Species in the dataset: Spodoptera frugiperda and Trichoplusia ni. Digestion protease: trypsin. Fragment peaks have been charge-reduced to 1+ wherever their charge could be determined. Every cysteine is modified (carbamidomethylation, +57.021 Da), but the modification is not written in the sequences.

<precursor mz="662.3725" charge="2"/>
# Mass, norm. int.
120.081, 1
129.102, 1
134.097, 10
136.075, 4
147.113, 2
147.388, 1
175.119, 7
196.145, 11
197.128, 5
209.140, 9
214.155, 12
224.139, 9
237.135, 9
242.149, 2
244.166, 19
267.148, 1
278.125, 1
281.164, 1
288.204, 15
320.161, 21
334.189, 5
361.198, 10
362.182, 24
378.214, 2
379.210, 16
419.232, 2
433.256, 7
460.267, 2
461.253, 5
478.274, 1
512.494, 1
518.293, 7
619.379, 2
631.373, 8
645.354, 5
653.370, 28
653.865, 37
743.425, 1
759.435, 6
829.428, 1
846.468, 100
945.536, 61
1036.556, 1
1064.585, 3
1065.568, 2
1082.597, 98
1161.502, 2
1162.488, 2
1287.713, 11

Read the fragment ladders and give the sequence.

A neutral mass of 1322.730 Da follows from the precursor at m/z 662.3725 with charge 2+.

y series, read from the C-terminus, beginning at water plus a proton (19.018):
y1 175.119: +156.101 = R
y2 288.204: +113.085 = L/I
y4 518.293: +230.089 = a gap that may be E + T, or M + V (this step gives no order)
y5 631.373: +113.080 = L/I
y6 759.435: +128.062 = Q
y7 846.468: +87.033 = S
y8 945.536: +99.068 = V
y9 1082.597: +137.061 = H
From the last y ion to the whole peptide (MH+): 241.14 = a gap that may be L/I + Q (this step gives no order)

Beginning at a proton (1.007), read the b ions from the N-terminus:
b2 242.149: +241.142 = a gap that may be L/I + Q (this step gives no order)
b3 379.210: +137.061 = H
b4 478.274: +99.064 = V
b 1036.556: +558.282 = an unresolved gap
Final b -> MH+ less water: 269.17 = a gap that may be L/I + R (this step gives no order)

These steps get as far as {241.142}HVSQL{230.089}LR, leaving the gaps open. L = Leu or Ile.

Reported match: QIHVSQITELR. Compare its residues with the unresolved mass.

Gap 241.142 -> QI (241.143)
Gap 230.089 -> TE (230.090)
Its calculated mass is 1322.731 Da, and the precursor gives 1322.730.

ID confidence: 0.99
Identified fragments: [(846.468, "y_7"), (1082.597, "y_9"), (945.536, "y_8"), (653.865, "precursor-NH3++"), (653.370, "precursor-H2O++"), (362.182, "b_3-NH3"), (379.210, "b_3"), (288.204, "y_2"), (214.155, "a_2"), (361.198, "b_3-H2O"), (209.140, "HV-CO internal"), (224.139, "b_2-H2O"), (237.135, "HV internal"), (631.373, "y_5"), (175.119, "y_1"), (518.293, "y_4"), (759.435, "y_6"), (461.253, "b_4-NH3"), (1064.585, "y_9-H2O"), (1065.568, "y_9-NH3"), (460.267, "b_4-H2O"), (242.149, "b_2"), (478.274, "b_4"), (1036.556, "b_9")]